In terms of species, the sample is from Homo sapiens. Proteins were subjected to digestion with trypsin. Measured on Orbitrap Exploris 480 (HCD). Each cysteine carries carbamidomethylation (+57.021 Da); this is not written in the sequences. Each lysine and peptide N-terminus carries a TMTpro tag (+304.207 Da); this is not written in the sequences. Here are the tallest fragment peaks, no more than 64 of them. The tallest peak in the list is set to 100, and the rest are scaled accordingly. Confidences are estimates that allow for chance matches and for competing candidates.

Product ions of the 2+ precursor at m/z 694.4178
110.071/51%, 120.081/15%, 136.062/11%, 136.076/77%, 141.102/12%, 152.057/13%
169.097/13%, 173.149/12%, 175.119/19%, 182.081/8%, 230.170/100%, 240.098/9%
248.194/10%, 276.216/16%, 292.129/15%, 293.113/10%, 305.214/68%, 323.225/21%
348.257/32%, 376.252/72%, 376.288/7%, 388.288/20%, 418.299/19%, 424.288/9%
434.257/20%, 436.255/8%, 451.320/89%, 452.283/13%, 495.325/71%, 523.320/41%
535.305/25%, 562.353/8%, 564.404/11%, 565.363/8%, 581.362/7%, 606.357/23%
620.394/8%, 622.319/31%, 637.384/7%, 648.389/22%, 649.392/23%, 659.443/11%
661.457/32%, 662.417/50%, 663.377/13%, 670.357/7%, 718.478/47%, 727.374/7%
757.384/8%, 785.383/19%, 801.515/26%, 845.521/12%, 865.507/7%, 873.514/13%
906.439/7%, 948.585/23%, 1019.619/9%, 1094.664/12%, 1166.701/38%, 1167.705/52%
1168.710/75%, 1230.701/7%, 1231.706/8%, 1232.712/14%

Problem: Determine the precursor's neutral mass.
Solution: 1386.821 Da, calculated as (m/z − 1.00728) × 2.

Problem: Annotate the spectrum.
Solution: 451.320 is y1+ +K, 564.404 is y2+ +L, 661.457 is y3+ +P, 718.478 is y4+ +G, 865.507 is y5+ +M(ox), 376.252 is b1+ +A, 523.320 is b2+ +F, 670.357 is b3+ +M(ox), 727.374 is b4+ +G, 801.515 is y5-CH4SO+, 948.585 is y6-CH4SO+, 606.357 is b3-CH4SO+, 663.377 is b4-CH4SO+, 873.514 is b6-CH4SO+, 348.257 is a1+, 495.325 is a2+, 662.417 is p-CH4SO++, 120.081 is imm. F, 305.214 is intact tag

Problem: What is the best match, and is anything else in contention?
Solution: AFM(ox)GPLK - firm

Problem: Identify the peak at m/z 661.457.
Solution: The peak at m/z 661.457 belongs to y3+, i.e. the last 3 residues (PLK), charge 1+.